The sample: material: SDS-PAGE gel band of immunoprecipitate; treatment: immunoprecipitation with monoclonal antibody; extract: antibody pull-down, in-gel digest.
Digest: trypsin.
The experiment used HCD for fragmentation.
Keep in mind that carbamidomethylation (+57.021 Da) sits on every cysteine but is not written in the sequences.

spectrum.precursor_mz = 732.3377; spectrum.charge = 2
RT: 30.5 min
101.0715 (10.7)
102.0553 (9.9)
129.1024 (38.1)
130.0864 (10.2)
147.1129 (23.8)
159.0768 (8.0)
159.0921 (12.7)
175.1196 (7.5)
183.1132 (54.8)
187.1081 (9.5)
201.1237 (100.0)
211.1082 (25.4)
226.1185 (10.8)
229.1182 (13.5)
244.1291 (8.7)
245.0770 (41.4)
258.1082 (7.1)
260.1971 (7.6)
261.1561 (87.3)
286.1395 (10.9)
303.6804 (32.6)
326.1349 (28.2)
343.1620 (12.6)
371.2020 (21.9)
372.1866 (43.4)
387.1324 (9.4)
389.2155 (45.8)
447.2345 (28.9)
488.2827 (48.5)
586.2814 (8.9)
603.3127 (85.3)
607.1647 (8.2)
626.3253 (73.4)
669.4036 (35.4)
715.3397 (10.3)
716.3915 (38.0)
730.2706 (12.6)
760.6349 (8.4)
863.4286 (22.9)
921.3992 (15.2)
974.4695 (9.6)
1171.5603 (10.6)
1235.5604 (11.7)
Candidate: EVDEQM[Oxidation]LN[Deamidated]VQNK
Posterior probability: 85%
Next best: EVDEQM[Oxidation]IN[Deamidated]VQNK 10%
Leucine and isoleucine cannot be told apart here.
Modifications: oxidation on M6 and deamidation on N8
Precursor mass error: -0.1 ppm
Intensity explained: 69%
Order not shown by the fragments: E1-V2, D3-Q5
Assignments for the first candidate:
  101.07 Imm-Q
  102.06 a1
  129.10 y1-H2O
  130.09 y1-NH3
  147.11 y1
  201.12 a2
  211.11 b2-H2O
  229.12 b2
  244.13 y2-NH3
  245.08 internal DE
  258.11 internal EQ
  261.16 y2
  326.13 b3-H2O
  343.16 internal N[Deamidated]VQ
  371.20 y3-H2O
  372.19 y3-NH3
  389.22 y3
  488.28 y4
  586.28 y5-NH3
  603.31 y5
  716.39 y6
  730.27 b6-H2O
  863.43 y7
  974.47 y8-NH3
  1171.56 y10-CH4SO
  1235.56 y10